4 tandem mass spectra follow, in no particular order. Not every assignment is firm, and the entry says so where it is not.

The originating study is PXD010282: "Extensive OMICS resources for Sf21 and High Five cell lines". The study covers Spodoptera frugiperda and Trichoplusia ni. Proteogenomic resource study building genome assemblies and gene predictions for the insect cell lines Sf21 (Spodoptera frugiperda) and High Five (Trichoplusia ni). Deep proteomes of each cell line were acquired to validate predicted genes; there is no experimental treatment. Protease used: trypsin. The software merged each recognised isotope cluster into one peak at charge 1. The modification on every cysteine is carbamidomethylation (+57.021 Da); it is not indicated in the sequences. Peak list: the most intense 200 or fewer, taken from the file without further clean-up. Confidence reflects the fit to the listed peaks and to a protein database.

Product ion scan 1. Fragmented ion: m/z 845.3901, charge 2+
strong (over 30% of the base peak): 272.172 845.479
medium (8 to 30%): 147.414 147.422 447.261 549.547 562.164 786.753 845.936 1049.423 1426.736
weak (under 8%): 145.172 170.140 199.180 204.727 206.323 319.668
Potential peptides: {"TPGVM(+15.99)M(+15.99)GEPHTTFPR": "35%"}
Precursor neutral mass: 1688.766 Da
Annotation: {"272.172": "y2"}

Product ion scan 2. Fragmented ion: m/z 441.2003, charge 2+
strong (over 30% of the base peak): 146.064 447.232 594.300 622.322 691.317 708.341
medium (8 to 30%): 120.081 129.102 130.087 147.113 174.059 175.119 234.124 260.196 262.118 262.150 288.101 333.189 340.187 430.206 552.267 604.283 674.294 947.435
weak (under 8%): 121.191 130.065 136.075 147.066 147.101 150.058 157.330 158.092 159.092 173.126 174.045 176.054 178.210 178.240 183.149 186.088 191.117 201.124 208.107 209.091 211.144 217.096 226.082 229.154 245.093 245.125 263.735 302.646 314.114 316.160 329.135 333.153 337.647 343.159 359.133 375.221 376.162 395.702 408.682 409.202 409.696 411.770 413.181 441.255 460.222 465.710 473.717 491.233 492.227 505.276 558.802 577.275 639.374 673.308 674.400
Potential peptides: {"(+42.01)-MNFNASR": "98%"}
Bonds covered: 6 of 6
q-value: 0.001
Precursor neutral mass: 880.386 Da
Residues the ladder does not order: none
Annotation: {"175.119": "y1", "262.150": "y2", "333.189": "y3", "447.232": "y4", "594.300": "y5", "708.341": "y6", "174.059": "b1", "288.101": "b2", "158.092": "y1-17", "245.125": "y2-17", "316.160": "y3-17", "430.206": "y4-17", "577.275": "y5-17", "691.317": "y6-17", "146.064": "a1", "186.088": "internal NA", "234.124": "internal NF-28", "262.118": "internal NF", "376.162": "internal NFN", "120.081": "Imm-F", "147.066": "a1 13C"}

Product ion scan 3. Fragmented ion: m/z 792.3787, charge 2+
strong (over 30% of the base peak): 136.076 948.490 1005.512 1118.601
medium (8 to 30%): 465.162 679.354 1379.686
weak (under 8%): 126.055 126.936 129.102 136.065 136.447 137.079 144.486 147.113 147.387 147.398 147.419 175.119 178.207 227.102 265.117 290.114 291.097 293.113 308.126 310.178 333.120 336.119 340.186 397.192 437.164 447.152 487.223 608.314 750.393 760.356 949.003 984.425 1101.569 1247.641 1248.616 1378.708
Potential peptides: none found
Precursor neutral mass: 1582.743 Da

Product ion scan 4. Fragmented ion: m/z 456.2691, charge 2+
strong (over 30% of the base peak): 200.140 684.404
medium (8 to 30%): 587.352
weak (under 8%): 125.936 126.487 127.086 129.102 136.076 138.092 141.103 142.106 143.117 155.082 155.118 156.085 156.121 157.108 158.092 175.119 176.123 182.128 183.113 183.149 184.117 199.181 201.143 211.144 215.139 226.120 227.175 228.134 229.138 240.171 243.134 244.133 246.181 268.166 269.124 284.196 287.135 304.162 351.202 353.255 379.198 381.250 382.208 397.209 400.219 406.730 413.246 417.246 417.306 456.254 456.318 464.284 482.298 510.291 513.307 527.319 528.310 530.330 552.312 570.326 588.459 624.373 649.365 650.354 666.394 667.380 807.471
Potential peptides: {"NIPGLLER": "95%"}
Bonds covered: 6 of 7
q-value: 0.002
Protein match: Tubulin--tyrosine ligase-like protein 12 (LOC113504841, A0A7E5WS43)
Taxon: Trichoplusia ni
Precursor neutral mass: 910.524 Da
Residues the ladder does not order: N1-I2
Annotation: {"175.119": "y1", "304.162": "y2", "417.246": "y3", "530.330": "y4", "587.352": "y5", "684.404": "y6", "228.134": "b2", "382.208": "b4", "157.108": "y1-18", "158.092": "y1-17", "287.135": "y2-17", "400.219": "y3-17", "513.307": "y4-17", "570.326": "y5-17", "666.394": "y6-18", "667.380": "y6-17", "200.140": "a2", "127.086": "internal PG-28", "155.082": "internal PG", "183.149": "internal IP-28", "199.181": "internal LL-28", "211.144": "internal IP", "215.139": "internal LE-28", "227.175": "internal LL", "243.134": "internal LE", "268.166": "internal IPG", "284.196": "internal GLL", "381.250": "internal IPGL", "510.291": "internal PGLLE", "156.085": "internal PG 13C", "176.123": "y1 13C", "201.143": "a2 13C", "229.138": "b2 13C"}